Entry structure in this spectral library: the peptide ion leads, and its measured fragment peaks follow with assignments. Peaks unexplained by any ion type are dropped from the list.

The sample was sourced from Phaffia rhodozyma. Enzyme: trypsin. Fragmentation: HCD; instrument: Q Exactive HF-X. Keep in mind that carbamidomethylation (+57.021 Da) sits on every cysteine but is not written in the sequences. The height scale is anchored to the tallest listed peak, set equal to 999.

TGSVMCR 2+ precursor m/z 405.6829
131.082 396 a(2)
158.092 119 y(1)-NH3
159.076 621 b(2)
159.113 282 internal-SV-CO
175.119 635 y(1)
187.108 108 internal-SV
228.098 200 b(3)-H2O
246.108 189 b(3)
318.124 140 y(2)-NH3
335.150 216 y(2)
346.154 140 y(6)-H2O^2+
466.190 999 y(3)
565.258 523 y(4)
652.290 768 y(5)
709.311 550 y(6)
ID confidence: 99%

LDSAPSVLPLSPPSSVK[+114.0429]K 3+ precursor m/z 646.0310
129.102 103 y(1)-H2O
147.113 88 y(1)
157.097 99 internal-PS-CO
183.149 167 internal-LP-CO
185.092 131 internal-PS
201.123 212 a(2)
211.144 193 internal-LP
229.118 343 b(2)
266.150 198 internal-PSV-H2O
280.165 93 internal-PLS-H2O
284.160 415 internal-PSV
298.139 244 b(3)-H2O
298.176 218 internal-PLS
316.150 133 b(3)
369.176 181 b(4)-H2O
380.220 177 y(6)^2+
389.250 143 y(2)
397.244 223 internal-PSVL
428.747 999 y(7)^2+
575.353 79 y(4)
577.328 97 y(10)^2+
613.331 54 internal-PSSVK[+114.0429]
652.326 105 b(7)-H2O
662.384 75 y(5)
670.342 80 b(7)
710.382 68 internal-PPSSVK[+114.0429]
759.435 478 y(6)
765.410 118 b(8)-H2O
775.448 54 y(14)^2+
775.953 69 y(14)^2+ isotope
783.422 87 b(8)
856.488 750 y(7)
943.521 295 y(8)
1153.657 539 y(10)
1266.738 54 y(11)
ID confidence: 99%

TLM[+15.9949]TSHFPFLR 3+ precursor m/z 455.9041
110.071 145 imm. H
120.081 308 imm. F
158.093 32 y(1)-NH3
161.092 32 internal-TS-CO
175.119 197 y(1)
187.144 999 a(2)
189.088 51 internal-TS
215.139 123 b(2)
221.094 35 internal-M[+15.9949]T-CO
225.099 57 internal-SH
249.091 63 internal-M[+15.9949]T
266.665 109 y(4)^2+
285.135 36 internal-HF
288.203 75 y(2)
408.730 75 y(6)^2+
435.271 54 y(3)
452.245 98 y(7)^2+
473.181 49 internal-M[+15.9949]TSH
493.765 37 y(8)-H2O^2+
502.771 69 y(8)^2+
532.324 730 y(4)
544.286 219 y(9)-CH4SO^2+
567.282 56 y(9)-H2O^2+
576.287 195 y(9)^2+
679.392 279 y(5)
816.452 105 y(6)
903.485 82 y(7)
1004.528 46 y(8)
ID confidence: 99%

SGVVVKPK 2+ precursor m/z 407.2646
129.102 999 y(1)-H2O
130.086 299 y(1)-NH3
145.061 112 b(2)
147.113 951 y(1)
226.118 93 b(3)-H2O
226.155 126 y(2)-H2O
244.129 679 b(3)
244.165 493 y(2)
335.236 85 y(6)^2+
343.196 68 b(4)
372.260 172 y(3)
471.329 344 y(4)
570.397 600 y(5)
669.466 74 y(6)
ID confidence: 99%

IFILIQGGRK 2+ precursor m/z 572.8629
120.081 527 imm. F
129.102 206 y(1)-H2O
130.086 94 y(1)-NH3
147.113 123 y(1)
186.087 168 internal-QG
199.181 139 internal-IL-CO
227.175 191 internal-IL
233.165 649 a(2)
261.160 999 b(2)
329.703 97 y(6)^2+
374.243 389 b(3)
386.245 180 y(7)^2+
417.256 201 y(4)
442.788 187 y(8)^2+
459.334 69 a(4)
487.328 94 b(4)
516.320 117 y(9)^2+
545.316 451 y(5)
658.399 518 y(6)
771.483 629 y(7)
884.567 524 y(8)
1031.638 73 y(9)
ID confidence: 99%

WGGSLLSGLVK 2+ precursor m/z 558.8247
129.102 98 y(1)-H2O
130.086 99 y(1)-NH3
147.113 190 y(1)
159.092 999 imm. W
173.129 47 internal-SL-CO
199.181 51 internal-LL-CO
201.123 42 internal-SL
227.175 30 internal-LL
244.108 106 b(2)
246.181 135 y(2)
258.145 70 internal-GSL
301.129 50 b(3)
357.213 27 internal-SGLV
359.265 27 y(3)
371.229 34 internal-GSLL
388.162 26 b(4)
416.286 103 y(4)
486.293 29 y(5)-NH3
503.318 304 y(5)
550.311 252 precursor-NH3^2+
616.402 272 y(6)
729.485 143 y(7)
816.518 113 y(8)
873.540 230 y(9)
930.561 597 y(10)
ID confidence: 99%